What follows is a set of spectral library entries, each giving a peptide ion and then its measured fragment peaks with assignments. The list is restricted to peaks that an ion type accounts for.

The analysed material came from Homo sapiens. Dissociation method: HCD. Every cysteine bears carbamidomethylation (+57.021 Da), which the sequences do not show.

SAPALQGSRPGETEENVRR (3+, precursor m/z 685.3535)
131.08 8 a2+
159.08 1 b2+
175.12 13 y1+
256.13 2 b3+
272.67 6 y4++
282.18 2 internal PAL
299.17 2 a4+
327.17 5 b4+
337.19 5 y5++
452.24 5 y7++
593.80 2 y10++
632.66 100 y17+++
656.35 5 y5-NH3+
679.35 2 p-H2O+++
735.36 6 y13-NH3++
743.88 10 y13++
798.90 2 y14-H2O++
799.39 5 y14-NH3++
799.89 6 y14-NH3++ isotope
807.90 10 y14++
855.43 1 y15-H2O++
855.94 5 y15-NH3++
864.44 10 y15++
891.45 4 y16-NH3++
899.97 10 y16++
939.97 3 y17-NH3++
940.47 10 b18++
948.49 15 y17++
Reliability: 99%

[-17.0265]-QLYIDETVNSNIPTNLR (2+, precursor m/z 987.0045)
101.07 6 imm. Q
136.08 39 imm. Y
171.11 3 internal PT-CO
173.13 5 internal TV-CO
175.12 21 y1+
183.11 4 internal TV-H2O
183.15 6 internal IP-CO
197.13 7 a2+
199.11 4 internal PT
200.14 3 internal NI-CO
201.12 10 internal TV
202.08 4 internal NS
211.14 5 internal IP
216.10 4 internal TN
228.13 5 internal NI
229.12 7 internal ID
245.08 6 internal DE
288.20 5 y2+
295.14 3 internal PTN-H2O
313.15 6 internal PTN
325.19 4 internal NIP
328.11 9 internal DET-H2O
346.13 5 internal DET
358.16 4 internal IDE
360.19 7 a3+
388.19 19 b3+
392.18 12 internal YID
429.21 4 internal NSNI
473.28 14 a4+
501.27 19 b4+
582.34 4 y5-H2O+
583.32 14 y5-NH3+
600.35 100 y5+
616.30 10 b5+
713.43 9 y6+
827.48 7 y7+
914.51 13 y8+
927.45 4 b8-H2O+
1011.53 9 y9-NH3+
1028.55 30 y9+
1110.60 4 y10-NH3+
1127.62 16 y10+
1228.67 13 y11+
1357.71 6 y12+
1455.72 4 y13-NH3+
1472.73 11 y13+
Reliability: 99%

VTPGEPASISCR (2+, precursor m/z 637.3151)
102.05 7 imm. E
127.09 5 internal PG-CO
133.04 1 imm. C(cam)
141.10 5 internal PA-CO
155.08 43 internal PG
169.10 2 internal PA
171.11 2 internal TP-CO
173.13 14 a2+
175.12 6 y1+
187.07 1 internal GE
199.11 2 internal TP
201.12 7 b2+
238.12 1 internal TPG-H2O
256.13 17 internal TPG
284.12 52 internal PGE
381.17 1 internal PGEP
385.17 2 internal TPGE
386.69 1 y7-H2O++
395.70 10 y7++
405.15 1 y3-NH3+
422.18 10 y3+
535.27 5 y4+
537.25 10 y10++
622.30 16 y5+
693.34 11 y6+
773.36 2 y7-NH3+
790.39 100 y7+
901.42 2 y8-H2O+
919.42 6 y8+
976.45 23 y9+
1073.50 18 y10+
Reliability: 99%

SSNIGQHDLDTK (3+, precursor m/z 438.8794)
110.07 5 imm. H
129.10 33 y1-H2O+
130.09 4 y1-NH3+
147.08 41 a2+
147.11 19 y1+
157.06 2 b2-H2O+
175.07 21 b2+
230.15 14 y2-H2O+
231.13 2 y2-NH3+
248.16 100 y2+
271.10 3 b3-H2O+
289.11 5 b3+
363.19 3 y3+
364.68 4 y6++
420.20 5 y7-NH3++
433.20 3 p-NH3+++
457.22 34 y8++
476.27 10 y4+
481.20 19 internal HDLD
513.76 15 y9++
562.27 6 y10-NH3++
570.78 15 y10++
591.30 10 y5+
614.30 11 y11++
728.35 21 y6+
913.43 33 y8+
Reliability: 99%

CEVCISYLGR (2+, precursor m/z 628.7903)
102.06 17 imm. E
112.09 14 imm. R-NH3
133.04 47 a1+
136.08 86 imm. Y
143.12 26 internal LG-CO
157.11 6 y1-H2O+
158.09 14 y1-NH3+
171.11 16 internal LG
173.13 7 internal IS-CO
175.12 51 y1+
183.11 9 internal IS-H2O
201.12 13 internal IS
229.12 10 internal EV
232.14 19 y2+
246.13 14 internal CI-CO
249.16 40 internal YL-CO
251.10 10 internal SY
260.11 12 internal VC
262.09 83 a2+
272.07 11 b2-H2O+
274.12 6 internal CI
277.15 12 internal YL
290.08 100 b2+
328.20 11 y3-NH3+
345.22 11 y3+
361.15 13 a3+
371.14 9 b3-H2O+
389.15 32 b3+
508.29 15 y4+
595.32 72 y5+
708.41 50 y6+
850.43 6 y7-H2O+
868.43 89 y7+
967.50 58 y8+
1096.54 7 y9+
Reliability: 99%